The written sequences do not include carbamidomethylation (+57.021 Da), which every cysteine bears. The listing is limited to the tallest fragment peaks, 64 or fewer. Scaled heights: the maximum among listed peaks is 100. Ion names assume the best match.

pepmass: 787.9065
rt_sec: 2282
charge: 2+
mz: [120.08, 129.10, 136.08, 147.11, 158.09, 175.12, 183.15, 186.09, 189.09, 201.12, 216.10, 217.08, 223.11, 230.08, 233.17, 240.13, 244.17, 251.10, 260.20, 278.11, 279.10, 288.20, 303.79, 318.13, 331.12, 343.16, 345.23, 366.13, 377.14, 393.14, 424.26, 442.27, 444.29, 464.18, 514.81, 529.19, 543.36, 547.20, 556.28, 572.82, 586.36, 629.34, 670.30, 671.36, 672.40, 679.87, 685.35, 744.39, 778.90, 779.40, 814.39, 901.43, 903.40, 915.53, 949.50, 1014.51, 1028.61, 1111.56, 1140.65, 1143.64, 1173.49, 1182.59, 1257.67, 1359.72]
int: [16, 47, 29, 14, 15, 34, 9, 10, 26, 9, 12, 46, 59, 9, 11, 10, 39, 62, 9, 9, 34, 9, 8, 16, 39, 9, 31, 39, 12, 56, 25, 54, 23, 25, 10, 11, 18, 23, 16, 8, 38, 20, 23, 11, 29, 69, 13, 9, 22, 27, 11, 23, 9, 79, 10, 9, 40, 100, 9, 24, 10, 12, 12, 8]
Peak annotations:
y1-NH3: 158.09
y1: 175.12
a2: 189.09
b2: 217.08
y2: 288.20
b3: 318.13
int. TND: 331.12
int. NDL: 343.16
y3: 345.23
y4: 444.29
y9++: 514.81
b5-H2O: 529.19
y5: 543.36
b5: 547.20
y11++: 629.34
y12-NH3++: 671.36
y6: 672.40
y12++: 679.87
y13++: 744.39
precursor-H2O++: 778.90
precursor-H2O++ iso1: 779.40
b8: 903.40
y8: 915.53
y9: 1028.61
y10: 1143.64
y11: 1257.67
Best match: SETNDLKDEVVGLR 99%
PTMs: none; Chemical formula: C65H111N19O26; Precursor error: +2.3 ppm; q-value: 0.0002; Source protein: Major antigen-like (LOC116302482, A0A6P8ILJ0); Location: 1577-1590; Precursor neutral mass: 1573.798 Da; Order not fixed by the main ion series: K7-D8

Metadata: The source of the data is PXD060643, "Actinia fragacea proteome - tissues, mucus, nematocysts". In terms of species, the sample is from Actinia fragacea. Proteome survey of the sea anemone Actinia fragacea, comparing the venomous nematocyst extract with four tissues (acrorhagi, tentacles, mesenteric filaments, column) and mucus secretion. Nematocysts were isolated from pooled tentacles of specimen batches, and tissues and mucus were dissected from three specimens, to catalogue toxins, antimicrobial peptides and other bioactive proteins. Sample details: extract: SDT buffer protein extract, trypsin digest. Protein cleavage by trypsin. The mass spectrometer used was Q Exactive HF, with HCD as the fragmentation method.